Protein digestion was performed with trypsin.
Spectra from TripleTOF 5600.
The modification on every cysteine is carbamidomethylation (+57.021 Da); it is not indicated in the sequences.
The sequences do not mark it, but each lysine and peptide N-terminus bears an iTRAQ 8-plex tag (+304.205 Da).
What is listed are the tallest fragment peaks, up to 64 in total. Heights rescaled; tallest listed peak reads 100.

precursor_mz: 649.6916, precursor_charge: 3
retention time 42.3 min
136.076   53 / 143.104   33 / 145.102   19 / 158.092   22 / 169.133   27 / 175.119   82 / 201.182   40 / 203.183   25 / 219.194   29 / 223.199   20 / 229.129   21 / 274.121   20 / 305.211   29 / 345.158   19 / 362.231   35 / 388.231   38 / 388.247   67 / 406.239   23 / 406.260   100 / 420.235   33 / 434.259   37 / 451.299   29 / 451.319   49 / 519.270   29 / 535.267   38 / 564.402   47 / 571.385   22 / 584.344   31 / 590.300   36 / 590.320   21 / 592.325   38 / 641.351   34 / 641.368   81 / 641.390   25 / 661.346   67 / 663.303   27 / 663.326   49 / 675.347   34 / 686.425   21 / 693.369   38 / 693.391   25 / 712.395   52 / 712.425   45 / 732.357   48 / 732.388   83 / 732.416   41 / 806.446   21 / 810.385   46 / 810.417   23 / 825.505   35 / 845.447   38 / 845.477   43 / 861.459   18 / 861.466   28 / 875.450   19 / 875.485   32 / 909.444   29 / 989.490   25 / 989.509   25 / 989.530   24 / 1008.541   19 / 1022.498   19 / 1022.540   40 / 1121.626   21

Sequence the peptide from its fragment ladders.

The precursor sits at m/z 649.6916 with charge 3+, so the neutral mass is 1946.053 Da.

Reading from the C-terminal end, the y series starts at water plus a proton (19.018):
y1 175.119: +156.101 = R
y(n) 388.231: +213.112 = perhaps G + R, or N + V (order unknown)
y(n) 519.270: +131.039 = M
y(n) 590.300: +71.030 = A
y(n) 661.346: +71.046 = A
y(n) 732.388: +71.042 = A
y(n) 845.477: +113.089 = L/I
Interval from the last y ion to the full peptide (MH+): 1101.58 = an open gap

b-ion series, N-terminus onward, starting at 1.007 (a proton):
b1 406.260: +405.253 = T with the terminal +304.21
b(n) 732.416: +326.156 = an open gap
b(n) 861.459: +129.043 = E
b(n) 989.530: +128.071 = Q

Between the cleavages of b 989.530 and y 845.477, by the precursor mass: 113.06 = L/I

Reading, N- to C-terminus: T<326.156>EQLLAAAM<213.112>R (unresolved stretches are given as masses). Leu and Ile weigh the same, so both are written L.

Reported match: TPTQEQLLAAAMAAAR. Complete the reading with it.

- PTQ: calculated 326.159, observed 326.156
- AAA: calculated 213.111, observed 213.112
Calculated mass 1946.056 Da; observed 1946.053 Da.

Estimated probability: 0.99
Fragment matches:
ion	m/z
b1	406.260
y8	732.388
y1	175.119
y7	661.346
y9	845.477
b4	732.416
y4	388.231
y6	590.300
whole tag	305.211
y5	519.270
b6	989.530
y1-NH3	158.092
y2-NH3	229.129
internal AAM	274.121
internal AAAM	345.158
b5	861.459